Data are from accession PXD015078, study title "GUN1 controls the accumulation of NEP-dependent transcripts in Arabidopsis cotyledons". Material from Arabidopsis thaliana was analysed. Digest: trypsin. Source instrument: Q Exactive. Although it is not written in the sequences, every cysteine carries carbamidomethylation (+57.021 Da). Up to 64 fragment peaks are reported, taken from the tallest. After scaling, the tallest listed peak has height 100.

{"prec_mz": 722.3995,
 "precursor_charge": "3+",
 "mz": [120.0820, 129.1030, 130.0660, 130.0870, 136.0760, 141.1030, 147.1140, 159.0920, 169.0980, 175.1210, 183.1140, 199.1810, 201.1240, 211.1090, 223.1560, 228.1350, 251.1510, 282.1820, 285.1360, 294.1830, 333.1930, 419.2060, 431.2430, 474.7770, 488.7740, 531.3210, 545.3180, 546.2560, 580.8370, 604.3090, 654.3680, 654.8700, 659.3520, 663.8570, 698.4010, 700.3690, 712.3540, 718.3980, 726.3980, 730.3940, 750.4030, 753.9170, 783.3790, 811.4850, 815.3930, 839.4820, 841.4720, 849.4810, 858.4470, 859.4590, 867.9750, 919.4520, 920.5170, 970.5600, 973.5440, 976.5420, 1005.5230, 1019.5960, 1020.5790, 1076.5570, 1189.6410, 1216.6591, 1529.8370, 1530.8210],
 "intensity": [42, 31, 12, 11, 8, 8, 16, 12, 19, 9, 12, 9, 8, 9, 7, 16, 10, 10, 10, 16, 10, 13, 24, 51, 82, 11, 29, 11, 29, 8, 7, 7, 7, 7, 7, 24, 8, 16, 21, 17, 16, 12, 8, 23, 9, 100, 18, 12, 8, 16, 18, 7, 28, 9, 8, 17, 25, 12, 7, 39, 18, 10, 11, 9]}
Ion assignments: {"imm F": 120.08, "y1-H2O": 129.10, "y1-NH3": 130.09, "y1": 147.11, "int(LH-CO)": 223.16, "int(LH)": 251.15, "int(HF)": 285.14, "y2": 294.18, "b3": 419.21, "y3": 431.24, "b8²⁺": 488.77, "b9²⁺": 545.32, "b10²⁺": 580.84, "b11²⁺": 654.37, "b11²⁺ isotope": 654.87, "y5": 659.35, "y11²⁺": 663.86, "a6": 698.40, "b12²⁺": 718.40, "b6": 726.40, "y6": 730.39, "b13²⁺": 753.92, "a7": 811.49, "b7": 839.48, "y7": 858.45, "b15-NH3²⁺": 859.46, "b15²⁺": 867.98, "b8": 976.54, "y8": 1005.52, "y9": 1076.56, "y10": 1189.64}
Likeliest peptide: FDRPPLLHLAFQALDHFK
P(correct): 99%
Share of listed intensity explained: 62% | Backbone bonds with an ion: 12 of 17 | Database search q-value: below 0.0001 | Residues whose order the peaks leave open: F1-R3, P4-L6, L14-D15